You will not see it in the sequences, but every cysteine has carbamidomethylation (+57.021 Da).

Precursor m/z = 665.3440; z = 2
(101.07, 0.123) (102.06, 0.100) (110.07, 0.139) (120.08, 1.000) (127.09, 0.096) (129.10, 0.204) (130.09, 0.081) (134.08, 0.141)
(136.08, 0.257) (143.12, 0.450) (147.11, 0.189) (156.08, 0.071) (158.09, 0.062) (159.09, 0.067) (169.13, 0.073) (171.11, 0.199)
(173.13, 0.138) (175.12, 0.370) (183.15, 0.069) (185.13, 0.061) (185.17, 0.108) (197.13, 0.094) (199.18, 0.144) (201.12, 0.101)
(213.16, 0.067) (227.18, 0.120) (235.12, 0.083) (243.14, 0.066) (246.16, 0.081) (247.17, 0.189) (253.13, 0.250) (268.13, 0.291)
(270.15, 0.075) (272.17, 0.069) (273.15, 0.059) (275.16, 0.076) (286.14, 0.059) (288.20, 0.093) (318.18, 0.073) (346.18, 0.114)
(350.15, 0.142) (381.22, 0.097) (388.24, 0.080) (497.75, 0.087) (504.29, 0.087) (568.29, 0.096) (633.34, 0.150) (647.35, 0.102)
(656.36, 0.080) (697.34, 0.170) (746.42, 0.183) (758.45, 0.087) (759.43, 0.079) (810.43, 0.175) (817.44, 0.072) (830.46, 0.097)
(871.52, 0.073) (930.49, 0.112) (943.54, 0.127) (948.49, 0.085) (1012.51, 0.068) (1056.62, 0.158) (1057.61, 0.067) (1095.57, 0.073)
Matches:
  AVFW(ox)IEFVM(ox)R | high
PTMs: oxidation on W4 and oxidation on M9; Calculated mass: 1328.6587 Da; Error: +11.1 ppm; Bonds covered: 6 of 9; Neutral mass: 1328.673 Da; Residues whose order the peaks leave open: A1-V2, F7-M9
Peak labels:
y1 +R: 175.12
y4 +FVM(ox): 568.29
y5 +E: 697.34
y6 +I: 810.43
y7 +W(ox): 1012.51
b2 +AV: 171.11
b3 +F: 318.18
b5 +W(ox)I: 633.34
y1-NH3: 158.09
y4-CH4SO: 504.29
y6-CH4SO: 746.42
y7-CH4SO: 948.49
y7-H2O++: 497.75
y8-CH4SO: 1095.57
a2: 143.12
immonium E: 102.06
immonium F: 120.08
immonium W: 159.09

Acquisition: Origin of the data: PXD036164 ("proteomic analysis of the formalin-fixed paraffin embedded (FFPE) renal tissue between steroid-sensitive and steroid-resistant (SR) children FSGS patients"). Species sampled: Homo sapiens. Sample details: material: kidney biopsy, formalin-fixed paraffin-embedded; clinical group: focal segmental glomerulosclerosis (children). Proteins were digested with trypsin. Which instrument and fragmentation? Q Exactive HF and HCD.